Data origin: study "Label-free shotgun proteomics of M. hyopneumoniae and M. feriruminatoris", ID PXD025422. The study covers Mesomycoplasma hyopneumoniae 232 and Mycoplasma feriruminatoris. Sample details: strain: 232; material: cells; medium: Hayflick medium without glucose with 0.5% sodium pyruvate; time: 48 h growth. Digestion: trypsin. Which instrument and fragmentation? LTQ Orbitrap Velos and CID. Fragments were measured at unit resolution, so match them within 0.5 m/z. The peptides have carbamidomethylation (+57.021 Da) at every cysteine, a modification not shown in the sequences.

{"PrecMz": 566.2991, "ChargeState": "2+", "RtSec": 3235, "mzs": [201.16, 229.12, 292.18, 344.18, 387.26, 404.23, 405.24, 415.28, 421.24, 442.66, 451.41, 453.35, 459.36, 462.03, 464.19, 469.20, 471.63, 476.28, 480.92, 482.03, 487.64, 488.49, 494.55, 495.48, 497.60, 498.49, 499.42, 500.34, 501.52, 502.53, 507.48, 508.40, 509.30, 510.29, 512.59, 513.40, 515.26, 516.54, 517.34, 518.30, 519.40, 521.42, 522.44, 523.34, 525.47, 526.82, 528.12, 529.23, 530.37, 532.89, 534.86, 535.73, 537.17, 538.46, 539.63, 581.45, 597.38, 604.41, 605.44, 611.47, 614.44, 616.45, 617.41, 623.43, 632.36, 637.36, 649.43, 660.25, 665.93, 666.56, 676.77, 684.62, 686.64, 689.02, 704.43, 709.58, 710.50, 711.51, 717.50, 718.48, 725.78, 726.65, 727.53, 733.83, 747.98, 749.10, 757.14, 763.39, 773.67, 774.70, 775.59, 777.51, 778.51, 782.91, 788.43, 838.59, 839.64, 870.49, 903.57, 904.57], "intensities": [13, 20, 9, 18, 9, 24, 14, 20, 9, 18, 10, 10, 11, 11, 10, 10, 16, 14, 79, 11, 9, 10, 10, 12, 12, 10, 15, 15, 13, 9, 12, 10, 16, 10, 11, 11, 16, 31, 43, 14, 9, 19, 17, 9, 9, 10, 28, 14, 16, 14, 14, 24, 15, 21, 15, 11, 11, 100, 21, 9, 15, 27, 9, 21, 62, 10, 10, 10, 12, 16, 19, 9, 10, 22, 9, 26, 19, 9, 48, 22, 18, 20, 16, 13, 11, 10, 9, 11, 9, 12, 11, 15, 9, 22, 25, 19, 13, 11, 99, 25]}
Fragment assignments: [(517.34, "y4"), (604.41, "y5"), (717.50, "y6"), (788.43, "y7"), (903.57, "y8"), (229.12, "b2"), (344.18, "b3"), (415.28, "b4"), (597.38, "b6-H2O"), (201.16, "a2"), (387.26, "a4"), (500.34, "y4-NH3 or a5"), (518.30, "y4 iso1"), (605.44, "y5 iso1"), (718.48, "y6 iso1"), (904.57, "y8 iso1")]
Shortlist:
1) VEN[Deamidated]AISQLEK | very high
Modified residues: deamidation on N3; Molecular formula: C48H82N12O19; Precursor error: +1.5 ppm; Cleavages seen: 5 of 9; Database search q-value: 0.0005; Precursor neutral mass: 1130.584 Da; Order taken from the database: V1-E2, Q7-K10